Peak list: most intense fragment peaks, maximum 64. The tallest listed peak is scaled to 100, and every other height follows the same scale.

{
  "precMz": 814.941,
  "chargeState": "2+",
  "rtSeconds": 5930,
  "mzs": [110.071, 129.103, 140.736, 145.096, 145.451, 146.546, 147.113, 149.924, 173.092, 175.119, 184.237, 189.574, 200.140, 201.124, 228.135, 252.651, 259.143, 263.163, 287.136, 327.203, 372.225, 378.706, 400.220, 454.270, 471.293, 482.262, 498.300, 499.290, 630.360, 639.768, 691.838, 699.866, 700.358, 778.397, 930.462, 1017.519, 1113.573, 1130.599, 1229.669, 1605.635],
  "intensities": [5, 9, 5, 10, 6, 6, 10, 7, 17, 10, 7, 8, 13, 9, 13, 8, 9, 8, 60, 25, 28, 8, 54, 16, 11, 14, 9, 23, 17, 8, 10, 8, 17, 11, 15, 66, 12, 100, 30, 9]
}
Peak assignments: 147.113 is y1, 630.360 is y5, 1017.519 is y8, 1130.599 is y9, 1229.669 is y10, 173.092 is b2, 287.136 is b3, 400.220 is b4, 499.290 is b5, 1113.573 is b10, 129.103 is y1-H2O, 482.262 is b5-NH3, 145.096 is a2, 259.143 is a3, 372.225 is a4, 471.293 is a5, 200.140 is NL-CO internal, 201.124 is IS internal, 228.135 is NL internal, 327.203 is NLV internal
Best match: TANLVISNWNQQIK
Match confidence: secure
Alternatives: none
Calculated mass: 1627.8682 Da; Backbone bonds with an ion: 8 of 13; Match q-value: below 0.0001; Organism: Homo sapiens; Order not fixed by the main ion series: T1-A2, S7-W9, Q11-I13

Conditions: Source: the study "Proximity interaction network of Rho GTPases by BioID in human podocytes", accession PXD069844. The sample was sourced from Homo sapiens. enzyme=trypsin. The peptides were measured on Orbitrap Fusion.